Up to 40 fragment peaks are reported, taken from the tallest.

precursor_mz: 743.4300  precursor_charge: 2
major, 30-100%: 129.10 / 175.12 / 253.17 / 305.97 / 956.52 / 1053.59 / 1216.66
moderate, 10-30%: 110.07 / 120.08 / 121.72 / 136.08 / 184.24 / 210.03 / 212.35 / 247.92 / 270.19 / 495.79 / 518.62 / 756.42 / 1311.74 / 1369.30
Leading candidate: LRYPVTPELLER 90%
Error: +6.9 ppm | Share of listed intensity explained: 59% | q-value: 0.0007 | From protein: 1-phosphatidylinositol 4,5-bisphosphate phosphodiesterase gamma-2 (PLCG2, P16885) | Residues: 731-742 | Species: Homo sapiens | Residues the ladder does not order: L1-R2, P4-T6, P7-E8, L9-E11
Fragment matches: imm(Y) 136.08, y1 175.12, b2-NH3 253.17, b2 270.19, y6 756.42, b8 956.52, y9 1053.59, y10 1216.66, b11 1311.74

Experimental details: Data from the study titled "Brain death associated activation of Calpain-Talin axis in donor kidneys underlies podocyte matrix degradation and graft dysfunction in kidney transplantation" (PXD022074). The material is from Homo sapiens. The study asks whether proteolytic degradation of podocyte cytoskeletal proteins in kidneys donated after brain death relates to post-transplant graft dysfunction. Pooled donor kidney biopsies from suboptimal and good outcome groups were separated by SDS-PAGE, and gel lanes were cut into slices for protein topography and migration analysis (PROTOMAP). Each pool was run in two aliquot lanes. Proteolytic enzyme: trypsin. Acquisition was done on Q Exactive HF.